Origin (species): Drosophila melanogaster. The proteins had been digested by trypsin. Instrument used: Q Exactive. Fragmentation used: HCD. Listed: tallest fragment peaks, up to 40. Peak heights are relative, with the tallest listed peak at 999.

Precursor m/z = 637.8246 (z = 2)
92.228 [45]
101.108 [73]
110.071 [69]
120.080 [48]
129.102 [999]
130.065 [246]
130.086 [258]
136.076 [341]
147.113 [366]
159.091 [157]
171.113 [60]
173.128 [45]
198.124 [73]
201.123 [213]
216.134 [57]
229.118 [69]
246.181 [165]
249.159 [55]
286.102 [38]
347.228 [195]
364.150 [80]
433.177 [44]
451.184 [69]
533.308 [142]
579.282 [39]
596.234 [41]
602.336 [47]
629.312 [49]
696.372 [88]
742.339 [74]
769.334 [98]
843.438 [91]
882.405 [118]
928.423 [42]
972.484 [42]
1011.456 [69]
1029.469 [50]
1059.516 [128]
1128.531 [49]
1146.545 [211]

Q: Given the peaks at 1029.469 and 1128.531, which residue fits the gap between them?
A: Spacing 99.062 -> valine (V), residue mass 99.068.

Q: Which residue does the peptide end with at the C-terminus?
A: K, that is, lysine.

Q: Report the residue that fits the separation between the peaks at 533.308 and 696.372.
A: The difference is 163.064, which corresponds to tyrosine (Y), residue mass 163.063.

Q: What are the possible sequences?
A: KSSEFYWTVK (confidence 99%)

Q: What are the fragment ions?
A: a1 101.108 | imm F 120.080 | y1-H2O 129.102 | y1-NH3 130.086 | imm Y 136.076 | y1 147.113 | imm W 159.091 | int(TV-CO) 173.128 | b2-H2O 198.124 | int(TV) 201.123 | b2 216.134 | y2 246.181 | y3 347.228 | int(SEF) 364.150 | int(SSEF) 451.184 | y4 533.308 | b5 579.282 | parent-NH3²⁺ 629.312 | y5 696.372 | b6 742.339 | y6 843.438 | b7 928.423 | y7 972.484 | b8-H2O 1011.456 | b8 1029.469 | y8 1059.516 | b9 1128.531 | y9 1146.545